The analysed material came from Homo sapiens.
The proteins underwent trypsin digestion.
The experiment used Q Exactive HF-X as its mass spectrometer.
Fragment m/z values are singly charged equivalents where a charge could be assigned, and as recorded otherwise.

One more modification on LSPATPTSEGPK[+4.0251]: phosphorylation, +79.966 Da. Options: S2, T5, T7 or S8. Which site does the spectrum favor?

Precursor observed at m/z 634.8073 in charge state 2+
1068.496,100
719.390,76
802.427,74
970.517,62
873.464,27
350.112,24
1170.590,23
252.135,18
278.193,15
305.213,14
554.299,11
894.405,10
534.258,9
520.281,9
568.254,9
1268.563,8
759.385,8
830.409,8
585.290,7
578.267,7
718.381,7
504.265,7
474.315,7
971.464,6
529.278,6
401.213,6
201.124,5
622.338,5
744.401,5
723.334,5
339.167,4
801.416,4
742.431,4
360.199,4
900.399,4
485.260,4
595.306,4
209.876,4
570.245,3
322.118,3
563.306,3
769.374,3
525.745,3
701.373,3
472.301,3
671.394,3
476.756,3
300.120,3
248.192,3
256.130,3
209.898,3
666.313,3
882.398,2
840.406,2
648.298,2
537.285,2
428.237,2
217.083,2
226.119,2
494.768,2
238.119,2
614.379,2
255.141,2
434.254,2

It is on T5, making the peptide LSPAT[+79.9663]PTSEGPK[+4.0251]. There is a fit between y7++ at 360.199, y6 at 622.338 and y7 at 719.390 and T5, and none between y7++ at 360.199, y6 at 622.338 and y7 at 719.390 and T7. Looking at b2 at 201.124, y8 at 900.399 and y10 at 1068.496, the match is with T5, not with S2. Putting the modification on T5 matches y7++ at 360.199, y6 at 622.338 and y7 at 719.390; putting it on S8 does not.

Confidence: 99%
Assignments:
| m/z | ion |
|---|---|
| 1068.50 | y10 |
| 719.39 | y7 |
| 802.43 | y8-H3PO4 |
| 970.52 | y10-H3PO4 |
| 873.46 | y9-H3PO4 |
| 350.11 | int PAT[+79.9663] |
| 305.21 | y3 |
| 578.27 | y11++ |
| 504.27 | y5-NH3 |
| 529.28 | y11-H3PO4++ |
| 201.12 | b2 |
| 622.34 | y6 |
| 360.20 | y7++ |
| 900.40 | y8 |
| 525.75 | y10-H2O++ |
| 701.37 | y7-H2O |
| 248.19 | y2 |
| 256.13 | int SPA |
| 882.40 | y8-H2O |
| 217.08 | int SE |
| 238.12 | int SPA-H2O |
| 434.25 | y4 |